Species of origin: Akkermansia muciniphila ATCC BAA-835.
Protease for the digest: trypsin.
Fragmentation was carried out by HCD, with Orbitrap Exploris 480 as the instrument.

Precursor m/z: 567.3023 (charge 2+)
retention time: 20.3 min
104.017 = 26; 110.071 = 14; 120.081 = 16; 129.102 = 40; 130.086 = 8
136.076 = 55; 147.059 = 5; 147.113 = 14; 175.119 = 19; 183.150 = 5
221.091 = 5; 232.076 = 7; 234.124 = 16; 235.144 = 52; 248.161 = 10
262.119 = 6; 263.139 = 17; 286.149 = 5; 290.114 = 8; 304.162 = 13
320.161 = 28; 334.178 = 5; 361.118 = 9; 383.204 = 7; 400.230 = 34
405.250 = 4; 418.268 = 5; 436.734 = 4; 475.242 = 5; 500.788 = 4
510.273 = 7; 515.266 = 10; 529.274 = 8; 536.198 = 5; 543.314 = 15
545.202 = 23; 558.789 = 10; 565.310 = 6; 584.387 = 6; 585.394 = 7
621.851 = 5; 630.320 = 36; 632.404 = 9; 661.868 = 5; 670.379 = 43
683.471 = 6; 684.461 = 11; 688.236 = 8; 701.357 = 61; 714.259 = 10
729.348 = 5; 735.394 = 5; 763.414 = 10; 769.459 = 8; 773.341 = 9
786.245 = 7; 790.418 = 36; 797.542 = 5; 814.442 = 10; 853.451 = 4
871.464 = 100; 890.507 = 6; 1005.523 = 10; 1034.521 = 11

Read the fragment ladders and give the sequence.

The precursor appears at m/z 567.3023 with charge 2+; its neutral mass is 1132.590 Da.

We read the y series from the C-terminus, starting from water plus a proton (19.018):
y1 175.119: +156.101 = R
y? 400.230: +225.111 = possibly P + Q (order not shown)
y? 529.274: +129.044 = E
y? 630.320: +101.046 = T
y? 701.357: +71.037 = A
y? 814.442: +113.085 = L/I
y? 871.464: +57.022 = G
y? 1034.521: +163.057 = Y
Spacing between the final y ion and MH+: 99.08 = V

From a start of one proton (1.007), the b ions read from the N-terminal end:
b2 263.139: +262.132 = possibly V + Y (order not shown)
b3 320.161: +57.022 = G

The steps fix VYGLATE[225.111]R, where a mass stands for residues that they leave open. L is written for L/I.

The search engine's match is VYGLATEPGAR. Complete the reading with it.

- PGA: calculated 225.111, observed 225.111
Its calculated mass is 1132.588 Da, and the precursor gives 1132.590.

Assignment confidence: very strong
Peak annotations: 175.12 -> y1+; 400.23 -> y4+; 529.27 -> y5+; 630.32 -> y6+; 701.36 -> y7+; 814.44 -> y8+; 871.46 -> y9+; 1034.52 -> y10+; 263.14 -> b2+; 320.16 -> b3+; 286.15 -> y3-NH3+; 383.20 -> y4-NH3+; 853.45 -> y9-H2O+; 235.14 -> a2+; 558.79 -> parent-NH3++; 221.09 -> internal YG; 334.18 -> internal YGL; 136.08 -> imm. Y